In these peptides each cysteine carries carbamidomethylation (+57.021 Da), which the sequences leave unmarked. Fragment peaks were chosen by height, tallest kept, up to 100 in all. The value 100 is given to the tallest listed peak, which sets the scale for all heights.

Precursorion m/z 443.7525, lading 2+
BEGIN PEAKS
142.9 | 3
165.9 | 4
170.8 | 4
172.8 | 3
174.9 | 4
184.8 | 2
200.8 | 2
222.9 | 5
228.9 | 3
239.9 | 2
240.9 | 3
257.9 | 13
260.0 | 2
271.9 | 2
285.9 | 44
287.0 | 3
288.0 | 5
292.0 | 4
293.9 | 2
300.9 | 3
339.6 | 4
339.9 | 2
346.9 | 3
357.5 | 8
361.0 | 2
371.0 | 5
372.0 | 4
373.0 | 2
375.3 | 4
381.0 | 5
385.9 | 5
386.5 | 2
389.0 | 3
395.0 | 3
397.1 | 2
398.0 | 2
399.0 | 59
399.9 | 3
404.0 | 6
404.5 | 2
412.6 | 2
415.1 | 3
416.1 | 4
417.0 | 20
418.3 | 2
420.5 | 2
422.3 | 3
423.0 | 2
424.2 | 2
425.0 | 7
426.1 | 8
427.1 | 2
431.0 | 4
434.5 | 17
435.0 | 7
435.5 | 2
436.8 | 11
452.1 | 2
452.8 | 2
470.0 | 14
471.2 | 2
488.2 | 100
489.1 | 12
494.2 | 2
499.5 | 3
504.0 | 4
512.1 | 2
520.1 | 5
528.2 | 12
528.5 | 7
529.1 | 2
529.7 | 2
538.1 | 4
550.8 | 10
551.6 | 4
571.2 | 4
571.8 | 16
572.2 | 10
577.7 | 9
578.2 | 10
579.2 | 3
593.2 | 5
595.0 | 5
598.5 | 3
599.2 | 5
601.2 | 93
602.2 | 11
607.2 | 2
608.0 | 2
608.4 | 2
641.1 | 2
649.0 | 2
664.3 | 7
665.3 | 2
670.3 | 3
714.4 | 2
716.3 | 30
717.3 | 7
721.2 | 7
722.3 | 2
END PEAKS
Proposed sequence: DGLLAEIR (0.99)
Chemical formula: C38H67N11O13 | Precursor error: -1.7 ppm | Matched intensity: 53% | Cleavages seen: 5 of 7 | Precursor neutral mass: 885.490 Da | Order not shown by the fragments: D1-L3
Fragment ions: y1 = 174.9 | a3 = 257.9 | b3 = 285.9 | y2 = 288.0 | b4-H2O = 381.0 | b4 = 399.0 | b4 13C = 399.9 | y3 = 417.0 | prec-H2O++ = 434.5 | b5-H2O = 452.1 | b5 = 470.0 | y4 = 488.2 | y4 13C = 489.1 | b6 = 599.2 | y5 = 601.2 | y5 13C = 602.2

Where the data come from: Taxon: Rhizobium cf. leguminosarum. Experimental condition: material: whole cell lysate; treatment: sulfoquinovose. The proteins were cleaved with trypsin. Tandem mass spectra were obtained on LTQ Orbitrap Elite by means of CID fragmentation. Low-resolution MS/MS; allow 0.5 m/z on fragment masses.